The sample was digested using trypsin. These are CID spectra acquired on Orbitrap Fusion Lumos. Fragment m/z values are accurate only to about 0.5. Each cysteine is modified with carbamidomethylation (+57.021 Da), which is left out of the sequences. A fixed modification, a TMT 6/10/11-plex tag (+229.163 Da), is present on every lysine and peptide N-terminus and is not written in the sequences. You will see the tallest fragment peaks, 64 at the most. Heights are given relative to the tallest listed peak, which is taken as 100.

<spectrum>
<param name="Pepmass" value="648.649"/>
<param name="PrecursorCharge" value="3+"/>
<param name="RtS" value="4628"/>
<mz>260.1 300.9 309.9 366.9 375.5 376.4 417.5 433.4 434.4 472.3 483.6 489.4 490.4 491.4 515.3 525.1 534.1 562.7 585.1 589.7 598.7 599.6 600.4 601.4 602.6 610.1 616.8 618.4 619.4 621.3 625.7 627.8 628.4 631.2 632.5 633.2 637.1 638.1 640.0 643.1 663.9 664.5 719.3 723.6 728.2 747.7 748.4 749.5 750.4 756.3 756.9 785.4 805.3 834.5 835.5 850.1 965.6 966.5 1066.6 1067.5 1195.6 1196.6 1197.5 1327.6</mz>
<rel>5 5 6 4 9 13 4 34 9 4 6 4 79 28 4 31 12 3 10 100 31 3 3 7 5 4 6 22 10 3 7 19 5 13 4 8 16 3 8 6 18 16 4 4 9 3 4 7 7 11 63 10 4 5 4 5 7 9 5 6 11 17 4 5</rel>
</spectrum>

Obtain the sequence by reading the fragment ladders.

The precursor m/z of 648.649 at charge 3+ translates to a neutral mass of 1942.925 Da.

Series: y; read from: C-terminus; start: water plus a proton (19.018):
y1 376.4: +357.4 = K(+229.16)
y2 433.4: +57.0 = G
y3 490.4: +57.0 = G
y4 618.4: +128.0 = Q
y5 749.5: +131.1 = M
Beyond the last y ion, up to the whole peptide (MH+): 1194.4 = a gap that this step does not resolve

b series | from N-terminus | start H+ (1.007):
b 834.5: +833.5 = a gap that this step does not resolve
b 965.6: +131.1 = M
b 1066.6: +101.0 = T
b 1195.6: +129.0 = E

Together the steps give <gap 833.5>MTEMQGGK, with each open stretch written as its mass.

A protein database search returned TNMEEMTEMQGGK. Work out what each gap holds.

The gap of 833.5 is [TMT6plex]-TNMEE, calculated 833.379.
Its calculated mass is 1942.920 Da, and the precursor gives 1942.925.

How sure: firm
Interpreted peaks: 309.9 (y4 2+) | 375.5 (y5 2+) | 376.4 (y1) | 433.4 (y2) | 434.4 (y2 isotope) | 472.3 (y3-H2O) | 490.4 (y3) | 491.4 (y3 isotope) | 525.1 (b7-H2O 2+) | 534.1 (b7 2+) | 589.7 (b8-H2O 2+) | 598.7 (b8 2+) | 601.4 (y4-NH3) | 618.4 (y4) | 619.4 (y4 isotope) | 663.9 (b9 2+) | 728.2 (b10 2+) | 749.5 (y5) | 756.3 (b11 2+) | 834.5 (b5) | 965.6 (b6) | 1066.6 (b7) | 1195.6 (b8)